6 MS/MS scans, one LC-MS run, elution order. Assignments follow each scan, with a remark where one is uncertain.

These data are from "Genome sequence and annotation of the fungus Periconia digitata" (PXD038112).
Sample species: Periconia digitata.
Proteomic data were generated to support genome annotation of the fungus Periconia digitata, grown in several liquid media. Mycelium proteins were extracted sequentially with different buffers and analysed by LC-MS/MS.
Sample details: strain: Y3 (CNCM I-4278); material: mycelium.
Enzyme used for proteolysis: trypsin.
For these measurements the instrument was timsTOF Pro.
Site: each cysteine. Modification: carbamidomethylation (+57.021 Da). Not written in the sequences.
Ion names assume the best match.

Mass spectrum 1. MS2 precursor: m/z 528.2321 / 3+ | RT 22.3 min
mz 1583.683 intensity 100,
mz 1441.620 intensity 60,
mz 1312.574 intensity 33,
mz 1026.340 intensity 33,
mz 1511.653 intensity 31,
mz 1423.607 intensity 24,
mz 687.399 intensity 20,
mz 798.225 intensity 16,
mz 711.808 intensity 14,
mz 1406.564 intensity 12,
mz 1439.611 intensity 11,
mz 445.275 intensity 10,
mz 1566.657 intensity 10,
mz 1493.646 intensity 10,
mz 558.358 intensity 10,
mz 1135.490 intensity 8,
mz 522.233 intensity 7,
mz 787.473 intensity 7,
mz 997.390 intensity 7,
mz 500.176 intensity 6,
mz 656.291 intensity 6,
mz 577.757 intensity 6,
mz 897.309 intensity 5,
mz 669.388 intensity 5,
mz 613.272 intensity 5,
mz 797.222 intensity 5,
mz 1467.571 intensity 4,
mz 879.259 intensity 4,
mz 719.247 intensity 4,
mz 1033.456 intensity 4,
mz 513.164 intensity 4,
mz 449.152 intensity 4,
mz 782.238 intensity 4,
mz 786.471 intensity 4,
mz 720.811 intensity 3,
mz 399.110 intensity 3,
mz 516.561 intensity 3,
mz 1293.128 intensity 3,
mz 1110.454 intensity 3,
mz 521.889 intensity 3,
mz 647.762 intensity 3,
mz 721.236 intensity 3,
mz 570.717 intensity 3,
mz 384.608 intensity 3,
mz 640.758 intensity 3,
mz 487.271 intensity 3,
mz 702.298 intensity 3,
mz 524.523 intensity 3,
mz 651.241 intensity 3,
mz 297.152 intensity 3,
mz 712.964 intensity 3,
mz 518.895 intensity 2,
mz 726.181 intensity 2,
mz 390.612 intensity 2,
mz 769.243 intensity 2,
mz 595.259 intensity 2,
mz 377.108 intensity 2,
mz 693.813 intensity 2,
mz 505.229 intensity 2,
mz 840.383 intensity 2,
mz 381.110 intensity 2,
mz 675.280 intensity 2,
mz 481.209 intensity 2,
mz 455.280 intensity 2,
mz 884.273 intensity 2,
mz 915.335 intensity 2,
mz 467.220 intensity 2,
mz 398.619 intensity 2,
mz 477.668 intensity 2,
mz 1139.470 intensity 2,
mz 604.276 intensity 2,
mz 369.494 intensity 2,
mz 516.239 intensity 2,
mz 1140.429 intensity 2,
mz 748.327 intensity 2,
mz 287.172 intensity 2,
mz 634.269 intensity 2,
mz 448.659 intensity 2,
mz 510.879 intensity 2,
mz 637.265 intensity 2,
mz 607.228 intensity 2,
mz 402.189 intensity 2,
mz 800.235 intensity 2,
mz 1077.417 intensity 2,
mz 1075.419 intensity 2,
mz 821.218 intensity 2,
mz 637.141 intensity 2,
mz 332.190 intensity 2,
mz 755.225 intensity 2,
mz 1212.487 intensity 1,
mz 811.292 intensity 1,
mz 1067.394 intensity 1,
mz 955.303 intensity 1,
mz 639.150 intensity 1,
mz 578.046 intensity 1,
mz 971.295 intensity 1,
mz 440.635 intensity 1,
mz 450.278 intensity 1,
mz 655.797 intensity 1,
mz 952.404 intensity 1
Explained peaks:
- y3 +NAK, 332.19
- y4 +L, 445.28
- y5 +I, 558.36
- y6 +E, 687.40
- y7 +V, 786.47
- y12²⁺, 656.29
- y13²⁺ +E, 720.81
- y14 +A, 1511.65
- b8, 797.22
- y6-H2O, 669.39
- y10-H2O, 1135.49
- y13-NH3, 1423.61
- y13-H2O²⁺, 711.81
- y14-H2O, 1493.65
- b9-NH3, 879.26
- prec-H2O³⁺, 522.23
Shortlist:
1) AAESAQGEVEILNAK plus an iron(III) ion in place of three protons (+52.911 Da), site not determined - probable

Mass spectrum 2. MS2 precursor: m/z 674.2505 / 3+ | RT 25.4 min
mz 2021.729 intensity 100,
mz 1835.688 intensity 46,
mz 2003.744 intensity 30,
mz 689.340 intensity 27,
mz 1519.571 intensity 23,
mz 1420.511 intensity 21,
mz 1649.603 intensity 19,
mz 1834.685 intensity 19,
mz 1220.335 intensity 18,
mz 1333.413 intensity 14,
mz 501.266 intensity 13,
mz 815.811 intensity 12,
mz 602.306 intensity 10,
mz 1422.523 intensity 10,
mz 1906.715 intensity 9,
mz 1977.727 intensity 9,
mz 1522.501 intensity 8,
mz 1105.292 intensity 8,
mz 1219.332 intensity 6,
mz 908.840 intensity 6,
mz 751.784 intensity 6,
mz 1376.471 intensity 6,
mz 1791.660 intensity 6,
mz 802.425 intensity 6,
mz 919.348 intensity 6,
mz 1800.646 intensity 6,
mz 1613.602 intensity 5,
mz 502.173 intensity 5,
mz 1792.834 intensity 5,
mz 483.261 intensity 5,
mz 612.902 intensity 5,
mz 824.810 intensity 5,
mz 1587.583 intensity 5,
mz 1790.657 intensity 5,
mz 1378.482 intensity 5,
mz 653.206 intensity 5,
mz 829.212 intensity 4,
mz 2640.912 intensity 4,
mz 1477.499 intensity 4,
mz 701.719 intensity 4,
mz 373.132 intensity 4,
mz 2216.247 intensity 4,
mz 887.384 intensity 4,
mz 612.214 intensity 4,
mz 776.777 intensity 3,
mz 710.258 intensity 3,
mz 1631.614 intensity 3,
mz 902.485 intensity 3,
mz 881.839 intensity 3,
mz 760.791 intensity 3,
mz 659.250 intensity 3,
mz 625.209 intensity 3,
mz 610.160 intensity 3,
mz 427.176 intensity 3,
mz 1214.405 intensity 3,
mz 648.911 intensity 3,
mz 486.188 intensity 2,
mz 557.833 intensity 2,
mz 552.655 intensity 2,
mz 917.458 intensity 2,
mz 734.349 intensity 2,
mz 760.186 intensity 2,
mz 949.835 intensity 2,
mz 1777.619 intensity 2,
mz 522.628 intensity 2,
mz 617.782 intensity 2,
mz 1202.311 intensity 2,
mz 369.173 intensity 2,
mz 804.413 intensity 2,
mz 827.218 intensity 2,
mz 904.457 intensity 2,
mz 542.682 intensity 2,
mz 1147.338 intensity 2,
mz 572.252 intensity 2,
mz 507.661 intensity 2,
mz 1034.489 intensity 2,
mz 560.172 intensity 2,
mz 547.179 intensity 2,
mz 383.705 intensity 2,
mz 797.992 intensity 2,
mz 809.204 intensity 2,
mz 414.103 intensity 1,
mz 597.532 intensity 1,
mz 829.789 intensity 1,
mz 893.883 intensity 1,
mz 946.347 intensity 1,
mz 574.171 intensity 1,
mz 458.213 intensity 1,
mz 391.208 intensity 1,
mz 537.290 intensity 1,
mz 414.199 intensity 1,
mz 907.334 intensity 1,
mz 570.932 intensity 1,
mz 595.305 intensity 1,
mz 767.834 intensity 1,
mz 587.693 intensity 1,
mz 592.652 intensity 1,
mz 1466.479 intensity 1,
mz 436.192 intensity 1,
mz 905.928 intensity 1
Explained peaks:
- y4, 501.27
- y5 +T, 602.31
- y6 +S, 689.34
- y7 +L, 802.43
- y8 +D, 917.46
- y12, 1420.51
- y13 +V, 1519.57
- y14²⁺ +E, 824.81
- y16 +GE, 1834.69
- b4, 373.13
- b5 +E, 502.17
- b11, 1219.33
- y4-H2O, 483.26
- y13-NH3²⁺, 751.78
- y14-NH3, 1631.61
- y14-H2O²⁺, 815.81
- y16-H2O²⁺, 908.84
- int. STPQ, 414.20
Shortlist:
1) DAGEEVGDYDDLSTPQEK with an iron(III) ion in place of three protons (+52.911 Da) (unlocalised) - probable

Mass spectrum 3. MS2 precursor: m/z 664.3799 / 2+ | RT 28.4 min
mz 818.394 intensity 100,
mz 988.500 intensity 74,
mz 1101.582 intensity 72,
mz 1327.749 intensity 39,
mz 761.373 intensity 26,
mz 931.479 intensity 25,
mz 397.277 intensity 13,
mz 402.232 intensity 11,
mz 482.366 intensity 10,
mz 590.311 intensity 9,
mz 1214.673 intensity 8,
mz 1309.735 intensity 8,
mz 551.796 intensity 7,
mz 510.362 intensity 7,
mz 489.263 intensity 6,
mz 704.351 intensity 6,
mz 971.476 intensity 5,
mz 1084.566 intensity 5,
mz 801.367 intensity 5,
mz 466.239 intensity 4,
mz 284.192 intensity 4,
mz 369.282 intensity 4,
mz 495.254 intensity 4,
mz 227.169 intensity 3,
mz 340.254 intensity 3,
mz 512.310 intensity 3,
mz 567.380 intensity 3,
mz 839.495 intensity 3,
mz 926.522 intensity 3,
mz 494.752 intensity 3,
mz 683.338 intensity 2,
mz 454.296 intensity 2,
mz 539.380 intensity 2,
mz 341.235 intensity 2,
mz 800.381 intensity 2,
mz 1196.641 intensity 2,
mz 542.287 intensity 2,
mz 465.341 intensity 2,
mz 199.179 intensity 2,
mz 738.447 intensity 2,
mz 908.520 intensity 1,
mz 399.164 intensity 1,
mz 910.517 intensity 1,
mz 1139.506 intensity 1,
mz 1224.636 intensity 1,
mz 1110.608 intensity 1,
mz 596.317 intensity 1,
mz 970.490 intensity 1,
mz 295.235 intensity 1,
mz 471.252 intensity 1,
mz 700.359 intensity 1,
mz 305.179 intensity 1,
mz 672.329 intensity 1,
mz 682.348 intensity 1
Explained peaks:
- y3 +SAK, 305.18
- y4 +P, 402.23
- y5 +S, 489.26
- y6 +T, 590.31
- y7 +N, 704.35
- y8 +G, 761.37
- y9 +G, 818.39
- y10 +L, 931.48
- y10²⁺, 466.24
- y11 +G, 988.50
- y11²⁺, 494.75
- y12 +L, 1101.58
- y13 +L, 1214.67
- b3 +LLL, 340.25
- b4 +G, 397.28
- b5 +L, 510.36
- b6 +G, 567.38
- b8 +GN, 738.45
- b9 +T, 839.50
- b10 +S, 926.52
- b12 +PS, 1110.61
- y5-H2O, 471.25
- y9-H2O, 800.38
- y9-NH3, 801.37
- y11-H2O, 970.49
- y11-NH3, 971.48
- y12-NH3, 1084.57
- y12-H2O²⁺, 542.29
- y13-H2O, 1196.64
- b10-H2O, 908.52
- a2, 199.18
- a4, 369.28
- a5, 482.37
- prec, 1327.75
Shortlist:
1) LLLGLGGNTSPSAK - secure

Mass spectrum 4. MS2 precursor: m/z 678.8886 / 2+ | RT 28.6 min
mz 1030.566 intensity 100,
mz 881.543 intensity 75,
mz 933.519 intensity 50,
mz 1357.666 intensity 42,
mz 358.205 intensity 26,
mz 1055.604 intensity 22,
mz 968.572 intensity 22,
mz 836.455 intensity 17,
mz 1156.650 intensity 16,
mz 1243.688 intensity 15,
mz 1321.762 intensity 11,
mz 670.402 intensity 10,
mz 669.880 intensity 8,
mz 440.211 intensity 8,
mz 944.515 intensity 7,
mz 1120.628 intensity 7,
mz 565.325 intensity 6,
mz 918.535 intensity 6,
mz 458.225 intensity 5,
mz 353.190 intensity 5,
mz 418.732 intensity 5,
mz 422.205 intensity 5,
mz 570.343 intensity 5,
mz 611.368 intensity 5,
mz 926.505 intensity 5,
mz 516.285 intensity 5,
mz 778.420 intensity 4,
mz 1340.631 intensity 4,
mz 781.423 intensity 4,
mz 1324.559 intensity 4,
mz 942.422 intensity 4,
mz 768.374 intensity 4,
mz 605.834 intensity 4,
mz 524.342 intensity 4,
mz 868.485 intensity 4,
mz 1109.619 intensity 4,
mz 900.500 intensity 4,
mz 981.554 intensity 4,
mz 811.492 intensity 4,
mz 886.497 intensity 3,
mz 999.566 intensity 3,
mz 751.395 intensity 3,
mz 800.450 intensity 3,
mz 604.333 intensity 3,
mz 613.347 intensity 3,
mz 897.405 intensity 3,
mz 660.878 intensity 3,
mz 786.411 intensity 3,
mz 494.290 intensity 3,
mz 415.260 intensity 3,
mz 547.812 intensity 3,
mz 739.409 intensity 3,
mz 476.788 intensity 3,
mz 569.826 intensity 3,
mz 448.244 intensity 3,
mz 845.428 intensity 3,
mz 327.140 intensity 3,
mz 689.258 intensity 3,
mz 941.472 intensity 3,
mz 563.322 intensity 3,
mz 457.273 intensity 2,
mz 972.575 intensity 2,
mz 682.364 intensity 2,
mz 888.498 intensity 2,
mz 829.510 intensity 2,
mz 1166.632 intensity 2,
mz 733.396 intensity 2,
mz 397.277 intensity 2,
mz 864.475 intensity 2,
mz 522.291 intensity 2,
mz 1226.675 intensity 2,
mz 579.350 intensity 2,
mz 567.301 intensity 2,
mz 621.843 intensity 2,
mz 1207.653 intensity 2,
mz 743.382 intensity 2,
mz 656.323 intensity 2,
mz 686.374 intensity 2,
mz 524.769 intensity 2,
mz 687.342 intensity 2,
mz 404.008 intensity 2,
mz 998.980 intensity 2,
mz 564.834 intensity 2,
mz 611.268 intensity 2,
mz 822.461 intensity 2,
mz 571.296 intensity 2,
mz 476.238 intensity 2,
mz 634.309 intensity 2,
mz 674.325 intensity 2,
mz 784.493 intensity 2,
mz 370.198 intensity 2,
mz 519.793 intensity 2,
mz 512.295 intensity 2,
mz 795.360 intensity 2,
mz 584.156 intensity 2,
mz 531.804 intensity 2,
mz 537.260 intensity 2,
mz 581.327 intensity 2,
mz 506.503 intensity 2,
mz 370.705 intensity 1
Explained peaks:
- y3 +PNK, 358.21
- y4 +V, 457.27
- y7 +LTL, 784.49
- y8 +P, 881.54
- y9 +S, 968.57
- y10 +S, 1055.60
- y11 +T, 1156.65
- y12 +S, 1243.69
- b5, 476.24
- b7 +PL, 686.37
- b9 +TL, 900.50
- b10 +V, 999.57
- y10-NH3²⁺, 519.79
- y11-H2O²⁺, 569.83
- y12-NH3, 1226.68
- y12-H2O²⁺, 613.35
- b5-H2O, 458.23
- b10-H2O, 981.55
- prec-H2O²⁺, 669.88
- int. PLTLV, 524.34
Shortlist:
1) ISTSSPLTLVPNK - secure

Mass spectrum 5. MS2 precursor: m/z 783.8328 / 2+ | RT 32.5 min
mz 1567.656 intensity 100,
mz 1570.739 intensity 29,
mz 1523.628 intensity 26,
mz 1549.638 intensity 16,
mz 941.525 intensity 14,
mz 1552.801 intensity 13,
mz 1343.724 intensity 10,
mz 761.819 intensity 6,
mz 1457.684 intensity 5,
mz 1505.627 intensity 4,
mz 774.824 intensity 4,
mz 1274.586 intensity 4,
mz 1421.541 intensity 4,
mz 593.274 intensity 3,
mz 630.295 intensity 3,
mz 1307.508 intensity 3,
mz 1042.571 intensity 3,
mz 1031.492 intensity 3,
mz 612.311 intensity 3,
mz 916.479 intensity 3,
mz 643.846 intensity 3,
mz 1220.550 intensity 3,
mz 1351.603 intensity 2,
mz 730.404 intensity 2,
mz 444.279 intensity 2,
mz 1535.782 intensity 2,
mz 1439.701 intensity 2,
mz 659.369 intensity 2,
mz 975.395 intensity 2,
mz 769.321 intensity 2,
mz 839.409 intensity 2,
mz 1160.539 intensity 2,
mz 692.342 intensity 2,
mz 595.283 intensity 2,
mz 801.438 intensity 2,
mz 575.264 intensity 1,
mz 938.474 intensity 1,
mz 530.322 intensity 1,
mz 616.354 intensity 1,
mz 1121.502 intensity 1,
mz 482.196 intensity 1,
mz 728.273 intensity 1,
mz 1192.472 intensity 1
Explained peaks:
- y5, 593.27
- y6 +V, 692.34
- y7 +F, 839.41
- y8 +V, 938.47
- y5-H2O, 575.26
- prec-H2O²⁺, 774.82
Shortlist:
1) LFADEVFVSEETK plus an iron(III) ion in place of three protons (+52.911 Da), site not determined - uncertain

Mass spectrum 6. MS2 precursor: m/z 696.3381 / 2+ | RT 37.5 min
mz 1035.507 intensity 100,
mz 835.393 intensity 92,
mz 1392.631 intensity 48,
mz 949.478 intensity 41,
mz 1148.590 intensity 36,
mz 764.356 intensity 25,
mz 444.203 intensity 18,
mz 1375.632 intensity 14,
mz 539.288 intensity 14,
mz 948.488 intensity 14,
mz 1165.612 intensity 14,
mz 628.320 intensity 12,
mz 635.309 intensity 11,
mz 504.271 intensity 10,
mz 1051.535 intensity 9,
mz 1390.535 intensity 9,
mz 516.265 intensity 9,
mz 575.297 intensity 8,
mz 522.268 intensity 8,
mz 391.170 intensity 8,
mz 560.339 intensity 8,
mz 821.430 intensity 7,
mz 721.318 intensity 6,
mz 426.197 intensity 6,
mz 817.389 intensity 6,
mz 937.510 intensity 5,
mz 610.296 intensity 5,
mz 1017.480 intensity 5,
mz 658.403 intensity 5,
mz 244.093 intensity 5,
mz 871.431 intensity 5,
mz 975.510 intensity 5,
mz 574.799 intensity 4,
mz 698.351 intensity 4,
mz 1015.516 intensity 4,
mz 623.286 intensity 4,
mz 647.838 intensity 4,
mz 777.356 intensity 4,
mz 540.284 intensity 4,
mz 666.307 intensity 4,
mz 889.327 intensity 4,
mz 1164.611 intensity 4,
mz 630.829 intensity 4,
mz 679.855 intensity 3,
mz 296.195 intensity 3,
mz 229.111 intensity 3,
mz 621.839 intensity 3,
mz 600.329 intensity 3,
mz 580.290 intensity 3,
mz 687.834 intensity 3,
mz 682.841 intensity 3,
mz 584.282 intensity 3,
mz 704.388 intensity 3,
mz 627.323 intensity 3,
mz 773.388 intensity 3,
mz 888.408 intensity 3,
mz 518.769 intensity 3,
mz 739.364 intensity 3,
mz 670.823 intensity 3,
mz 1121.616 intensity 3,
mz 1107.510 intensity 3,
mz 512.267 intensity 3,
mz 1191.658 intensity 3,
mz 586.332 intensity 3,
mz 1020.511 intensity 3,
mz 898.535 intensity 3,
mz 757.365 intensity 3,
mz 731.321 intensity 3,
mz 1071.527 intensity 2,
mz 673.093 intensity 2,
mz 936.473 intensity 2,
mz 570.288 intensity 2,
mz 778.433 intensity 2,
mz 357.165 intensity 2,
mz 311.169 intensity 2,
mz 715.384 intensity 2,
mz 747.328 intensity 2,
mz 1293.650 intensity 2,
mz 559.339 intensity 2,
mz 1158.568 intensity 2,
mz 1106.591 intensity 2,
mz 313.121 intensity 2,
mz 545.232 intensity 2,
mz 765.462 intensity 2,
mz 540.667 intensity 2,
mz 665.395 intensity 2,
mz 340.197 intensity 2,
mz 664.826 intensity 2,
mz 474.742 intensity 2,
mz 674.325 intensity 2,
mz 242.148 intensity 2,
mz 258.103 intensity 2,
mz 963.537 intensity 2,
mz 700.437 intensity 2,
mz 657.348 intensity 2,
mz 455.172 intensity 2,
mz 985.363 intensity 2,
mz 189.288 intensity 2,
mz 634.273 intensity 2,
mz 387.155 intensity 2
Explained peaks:
- y4, 504.27
- y5 +M, 635.31
- y6 +E, 764.36
- y7 +A, 835.39
- y8 +L, 948.49
- y8²⁺, 474.74
- y9 +S, 1035.51
- y10 +I, 1148.59
- y10²⁺, 574.80
- b2 +N(deam)Q, 244.09
- b4 +IS, 444.20
- b6 +LA, 628.32
- b7 +E, 757.37
- b8 +M, 888.41
- y6-NH3, 747.33
- y7-H2O, 817.39
- b4-H2O, 426.20
- b7-H2O, 739.36
- a6, 600.33
- prec-NH3²⁺, 687.83
- int. QI, 242.15
Shortlist:
1) N(deam)QISLAEMITDR - probable
2) NQ(deam)ISLAEMITDR - outside chance
Positional isomers that this scan does not fully resolve.